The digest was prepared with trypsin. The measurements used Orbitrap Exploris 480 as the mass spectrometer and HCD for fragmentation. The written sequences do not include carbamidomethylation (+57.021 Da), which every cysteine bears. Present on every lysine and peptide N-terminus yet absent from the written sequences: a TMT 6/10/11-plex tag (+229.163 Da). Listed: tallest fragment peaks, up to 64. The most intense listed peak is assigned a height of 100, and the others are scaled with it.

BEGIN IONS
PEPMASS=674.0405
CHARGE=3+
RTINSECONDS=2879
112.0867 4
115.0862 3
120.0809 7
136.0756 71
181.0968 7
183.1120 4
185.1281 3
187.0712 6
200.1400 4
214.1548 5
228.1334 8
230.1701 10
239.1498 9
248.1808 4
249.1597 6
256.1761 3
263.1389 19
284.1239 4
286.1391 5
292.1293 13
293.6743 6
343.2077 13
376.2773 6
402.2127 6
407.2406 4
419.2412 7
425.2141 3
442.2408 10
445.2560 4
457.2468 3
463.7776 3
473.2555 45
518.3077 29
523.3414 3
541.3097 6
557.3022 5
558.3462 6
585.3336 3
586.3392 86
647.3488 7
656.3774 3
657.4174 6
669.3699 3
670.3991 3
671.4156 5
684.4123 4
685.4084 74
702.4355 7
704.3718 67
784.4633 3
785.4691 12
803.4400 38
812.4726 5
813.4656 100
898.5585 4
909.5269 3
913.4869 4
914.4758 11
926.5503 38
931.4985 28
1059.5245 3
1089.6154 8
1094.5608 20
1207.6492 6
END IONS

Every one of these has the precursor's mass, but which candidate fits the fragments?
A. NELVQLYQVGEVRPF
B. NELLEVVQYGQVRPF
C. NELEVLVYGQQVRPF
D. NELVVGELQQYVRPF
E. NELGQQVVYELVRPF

A. Number of matched b and y ions: 15 for A, 5 for B, 5 for C, 7 for D and 5 for E.

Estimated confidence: confident
Interpreted peaks: 263.1389: y2 | 419.2412: y3 | 518.3077: y4 | 647.3488: y5 | 704.3718: y6 | 803.4400: y7 | 931.4985: y8 | 1094.5608: y9 | 1207.6492: y10 | 473.2555: b2 | 586.3392: b3 | 685.4084: b4 | 813.4656: b5 | 926.5503: b6 | 1089.6154: b7 | 402.2127: y3-NH3 | 913.4869: y8-H2O | 914.4758: y8-NH3 | 457.2468: y8-H2O 2+ | 909.5269: b6-NH3 | 445.2560: a2 | 558.3462: a3 | 657.4174: a4 | 785.4691: a5 | 898.5585: a6 | 187.0712: int GE | 200.1400: int VQ-CO | 228.1334: int VQ | 256.1761: int VR | 286.1391: int VGE | 292.1293: int YQ | 442.2408: int GEVR | 112.0867: immonium R-NH3 | 120.0809: immonium F | 136.0756: immonium Y | 230.1701: tag ion